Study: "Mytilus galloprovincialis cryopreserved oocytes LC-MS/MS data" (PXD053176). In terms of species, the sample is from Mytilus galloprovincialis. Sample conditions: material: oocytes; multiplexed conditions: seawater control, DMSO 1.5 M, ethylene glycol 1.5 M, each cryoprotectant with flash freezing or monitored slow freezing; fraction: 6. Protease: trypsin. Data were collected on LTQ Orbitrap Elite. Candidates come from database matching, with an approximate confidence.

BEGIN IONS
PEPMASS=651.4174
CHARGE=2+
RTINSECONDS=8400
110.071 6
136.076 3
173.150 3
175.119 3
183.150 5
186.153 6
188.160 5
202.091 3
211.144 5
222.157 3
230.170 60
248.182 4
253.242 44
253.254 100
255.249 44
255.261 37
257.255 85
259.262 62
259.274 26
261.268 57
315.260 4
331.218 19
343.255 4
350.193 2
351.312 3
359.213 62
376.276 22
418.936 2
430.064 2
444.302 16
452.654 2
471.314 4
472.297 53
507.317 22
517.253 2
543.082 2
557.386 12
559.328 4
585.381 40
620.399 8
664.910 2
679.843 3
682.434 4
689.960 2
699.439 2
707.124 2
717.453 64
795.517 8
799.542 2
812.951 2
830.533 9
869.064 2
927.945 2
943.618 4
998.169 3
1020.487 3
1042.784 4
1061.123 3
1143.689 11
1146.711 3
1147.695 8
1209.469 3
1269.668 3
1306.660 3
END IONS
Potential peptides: {"(+229.16)-ELLPLMK(+229.16)": "near certain, 99%"}
Modified residues: a TMT 6/10/11-plex tag on the N-terminus and a TMT 6/10/11-plex tag on K7
Chemical formula: C55[13C]8H110N10[15N]2O14S
Monoisotopic mass: 1300.8194 Da
Precursor error: +0.6 ppm
Bond coverage: 6 of 6
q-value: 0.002
Neutral mass: 1300.820 Da
Order not shown by the fragments: none
Peaks accounted for:
717.453 y4
359.213 b1
230.170 cleaved tag
472.297 b2
585.381 b3
376.276 y1
507.317 y2
331.218 a1
444.302 a2
557.386 a3
830.533 y5
620.399 y3
795.517 b5
943.618 y6
682.434 b4
699.439 y4-H2O